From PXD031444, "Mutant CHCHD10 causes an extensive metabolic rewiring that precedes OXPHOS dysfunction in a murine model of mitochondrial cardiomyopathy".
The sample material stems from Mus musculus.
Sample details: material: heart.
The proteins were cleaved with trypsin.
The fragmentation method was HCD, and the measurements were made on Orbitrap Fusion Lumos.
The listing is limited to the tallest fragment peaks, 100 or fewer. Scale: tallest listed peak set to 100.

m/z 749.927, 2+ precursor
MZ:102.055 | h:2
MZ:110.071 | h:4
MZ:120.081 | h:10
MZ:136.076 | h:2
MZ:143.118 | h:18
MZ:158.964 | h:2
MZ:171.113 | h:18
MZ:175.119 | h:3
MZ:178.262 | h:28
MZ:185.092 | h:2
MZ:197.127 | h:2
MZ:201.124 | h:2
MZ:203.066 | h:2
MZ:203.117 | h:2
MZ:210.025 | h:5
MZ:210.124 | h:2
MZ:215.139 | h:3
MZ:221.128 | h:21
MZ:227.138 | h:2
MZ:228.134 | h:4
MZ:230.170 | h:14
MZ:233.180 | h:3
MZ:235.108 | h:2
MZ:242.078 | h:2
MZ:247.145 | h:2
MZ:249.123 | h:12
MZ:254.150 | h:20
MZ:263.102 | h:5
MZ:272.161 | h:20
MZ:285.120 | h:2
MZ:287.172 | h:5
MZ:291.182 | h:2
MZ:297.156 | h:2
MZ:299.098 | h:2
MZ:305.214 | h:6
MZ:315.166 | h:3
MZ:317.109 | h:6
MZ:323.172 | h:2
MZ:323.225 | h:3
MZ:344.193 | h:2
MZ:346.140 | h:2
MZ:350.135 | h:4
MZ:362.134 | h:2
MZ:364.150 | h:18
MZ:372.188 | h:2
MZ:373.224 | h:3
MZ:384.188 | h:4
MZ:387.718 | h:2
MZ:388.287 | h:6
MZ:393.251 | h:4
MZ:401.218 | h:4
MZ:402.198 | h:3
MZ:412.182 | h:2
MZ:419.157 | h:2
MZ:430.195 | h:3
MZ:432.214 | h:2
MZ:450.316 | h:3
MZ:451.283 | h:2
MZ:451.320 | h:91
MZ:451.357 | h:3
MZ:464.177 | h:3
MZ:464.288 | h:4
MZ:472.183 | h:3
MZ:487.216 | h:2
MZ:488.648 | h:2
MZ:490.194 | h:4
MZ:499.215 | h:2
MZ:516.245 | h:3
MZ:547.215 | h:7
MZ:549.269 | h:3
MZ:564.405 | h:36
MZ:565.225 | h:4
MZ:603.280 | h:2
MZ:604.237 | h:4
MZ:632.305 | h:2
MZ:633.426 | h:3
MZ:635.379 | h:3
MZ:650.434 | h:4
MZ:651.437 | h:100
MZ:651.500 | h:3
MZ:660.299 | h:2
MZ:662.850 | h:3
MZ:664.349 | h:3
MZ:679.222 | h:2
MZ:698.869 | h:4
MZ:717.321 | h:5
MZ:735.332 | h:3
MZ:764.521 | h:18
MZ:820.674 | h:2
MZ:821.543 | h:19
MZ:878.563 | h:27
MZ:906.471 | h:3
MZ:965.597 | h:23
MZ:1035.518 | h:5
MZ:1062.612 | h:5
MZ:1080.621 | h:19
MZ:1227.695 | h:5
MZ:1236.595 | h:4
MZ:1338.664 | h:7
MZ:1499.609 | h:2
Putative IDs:
#1 GITFDSGGISIK[+304.2071] | 0.99
Modifications: a TMTpro tag on K12
Share of listed intensity explained: 71%
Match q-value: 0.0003
Species: Mus musculus
Order not shown by the fragments: G1-I2
Fragment matches: 451.320 [y1], 564.405 [y2], 651.437 [y3], 764.521 [y4], 821.543 [y5], 878.563 [y6], 965.597 [y7], 1080.621 [y8], 1227.695 [y9], 171.113 [b2], 272.161 [b3], 735.332 [b8], 633.426 [y3-H2O], 1062.612 [y8-H2O], 254.150 [b3-H2O], 401.218 [b4-H2O], 516.245 [b5-H2O], 603.280 [b6-H2O], 660.299 [b7-H2O], 717.321 [b8-H2O], 143.118 [a2], 197.127 [IT-H2O internal], 201.124 [IS internal], 203.066 [DS internal], 215.139 [IT internal], 221.128 [TF-CO internal], 228.134 [GGI internal], 235.108 [FD-CO internal], 249.123 [TF internal], 263.102 [FD internal], 315.166 [SGGI internal], 317.109 [DSGG internal], 346.140 [TFD-H2O internal], 350.135 [FDS internal], 364.150 [TFD internal], 120.081 [imm(F)], 305.214 [cleaved tag]